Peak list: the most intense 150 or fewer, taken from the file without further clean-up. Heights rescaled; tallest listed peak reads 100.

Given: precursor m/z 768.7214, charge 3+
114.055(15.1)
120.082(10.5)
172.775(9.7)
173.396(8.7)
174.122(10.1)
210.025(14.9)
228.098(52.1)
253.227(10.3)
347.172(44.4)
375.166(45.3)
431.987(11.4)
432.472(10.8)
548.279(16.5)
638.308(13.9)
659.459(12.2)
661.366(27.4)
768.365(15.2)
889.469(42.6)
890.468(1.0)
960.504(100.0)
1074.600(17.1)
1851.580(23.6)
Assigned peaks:
548.279 y5
661.366 y6 +L
889.469 y8 +EV
960.504 y9 +A
114.055 b1 +[Acetyl]-A
228.098 b2 +N
375.166 b3 +F
347.172 a3
120.082 immonium F
890.468 y8 isotope
Proposed sequence: [Acetyl]-ANFSNPESVTAAIAEVLNSTAR (0.90)
Theoretical neutral mass: 2303.1394 Da | Explained intensity: 69% | Bonds covered: 7 of 21 | Protein's organism: Acanthamoeba castellanii

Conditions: The sample originates from Acanthamoeba castellanii str. Neff. The sample: strain: Neff; material: purified mature cyst walls. Cleavage enzyme: trypsin.